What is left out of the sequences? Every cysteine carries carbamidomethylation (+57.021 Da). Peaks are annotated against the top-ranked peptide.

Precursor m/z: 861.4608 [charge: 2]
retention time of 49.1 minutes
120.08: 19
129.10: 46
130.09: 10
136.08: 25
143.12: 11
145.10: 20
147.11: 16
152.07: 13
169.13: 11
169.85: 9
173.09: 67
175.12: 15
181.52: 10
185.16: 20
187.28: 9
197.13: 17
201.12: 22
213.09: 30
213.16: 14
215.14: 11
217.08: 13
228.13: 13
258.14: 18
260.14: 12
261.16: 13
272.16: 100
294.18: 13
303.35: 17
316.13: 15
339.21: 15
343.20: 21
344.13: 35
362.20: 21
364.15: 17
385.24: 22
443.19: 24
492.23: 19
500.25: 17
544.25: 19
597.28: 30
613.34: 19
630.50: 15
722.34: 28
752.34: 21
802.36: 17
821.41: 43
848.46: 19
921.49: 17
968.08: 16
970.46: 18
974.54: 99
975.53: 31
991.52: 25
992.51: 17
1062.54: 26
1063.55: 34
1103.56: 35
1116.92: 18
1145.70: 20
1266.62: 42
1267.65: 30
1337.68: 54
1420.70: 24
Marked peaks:
  272.16 b3
  974.54 y9
  173.09 b2
  1337.68 y12
  129.10 y1-H2O
  1266.62 y11
  1103.56 y10
  136.08 immonium Y
  385.24 b4
  343.20 AIGT internal
  362.20 y4
  145.10 a2
  613.34 PIW(diox)AI internal
  500.25 PIW(diox)A internal
  364.15 AYE internal
  147.11 y1
  130.09 y1-NH3
Potential peptides: {"TAVIAYEPIW(diox)AIGTGK": 0.80, "none of these": 0.20}

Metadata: The study covers Anaerostipes caccae and Pseudoramibacter alactolyticus. Conditions of this sample: material: cells; time: mid-exponential phase. Protease used: trypsin. Note that the data were acquired on Q Exactive with HCD fragmentation.